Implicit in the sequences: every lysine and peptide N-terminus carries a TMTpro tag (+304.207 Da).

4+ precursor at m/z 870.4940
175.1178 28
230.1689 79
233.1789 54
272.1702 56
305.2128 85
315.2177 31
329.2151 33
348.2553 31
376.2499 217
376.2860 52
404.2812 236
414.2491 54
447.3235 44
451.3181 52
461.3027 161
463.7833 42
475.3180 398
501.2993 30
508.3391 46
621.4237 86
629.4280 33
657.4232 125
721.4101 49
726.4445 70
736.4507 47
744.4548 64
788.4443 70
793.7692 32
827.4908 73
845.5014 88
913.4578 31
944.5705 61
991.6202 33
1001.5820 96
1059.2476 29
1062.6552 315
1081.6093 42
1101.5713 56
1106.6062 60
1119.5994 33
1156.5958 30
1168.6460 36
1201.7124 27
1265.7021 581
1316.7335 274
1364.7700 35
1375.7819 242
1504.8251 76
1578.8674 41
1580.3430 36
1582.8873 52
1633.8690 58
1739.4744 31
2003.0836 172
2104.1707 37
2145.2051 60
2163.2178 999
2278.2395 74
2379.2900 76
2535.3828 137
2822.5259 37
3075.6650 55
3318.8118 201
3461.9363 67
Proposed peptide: VGPVSTVGVTDPKEEPTDASSLKPR
Chance of being right: 0.99
Competing matches: -
Molecular formula: C134[13C]21H259N33[15N]6O49
Theoretical neutral mass: 3477.9500 Da
Share of listed intensity explained: 58%
Bond coverage: 17 of 24
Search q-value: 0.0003
Neutral mass: 3477.947 Da
Peak labels: 175.1178 is y1, 272.1702 is y2, 991.6202 is y6, 1062.6552 is y7, 1375.7819 is y10, 1504.8251 is y11, 1633.8690 is y12, 2163.2178 is y14, 2278.2395 is y15, 2379.2900 is y16, 793.7692 is y16(3+), 2535.3828 is y18, 2822.5259 is y21, 3075.6650 is y24, 404.2812 is b1, 461.3027 is b2, 657.4232 is b4, 744.4548 is b5, 845.5014 is b6, 944.5705 is b7, 1001.5820 is b8, 1201.7124 is b10, 1316.7335 is b11, 2104.1707 is b15, 2145.2051 is y14-H2O, 726.4445 is b5-H2O, 827.4908 is b6-H2O, 376.2860 is a1, 629.4280 is a4, 788.4443 is internal PKEE, 305.2128 is intact tag

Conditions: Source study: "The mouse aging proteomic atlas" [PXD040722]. Species of origin: Mus musculus. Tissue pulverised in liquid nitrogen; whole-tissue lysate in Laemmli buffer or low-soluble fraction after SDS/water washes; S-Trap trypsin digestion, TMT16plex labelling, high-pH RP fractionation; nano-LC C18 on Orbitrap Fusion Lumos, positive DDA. The sample: strain: C57BL/6J; genotype: wild type; mixed in run: ages 6, 15, 24 and 30 months. Enzyme used for proteolysis: trypsin. Instrument for these spectra: Orbitrap Fusion Lumos.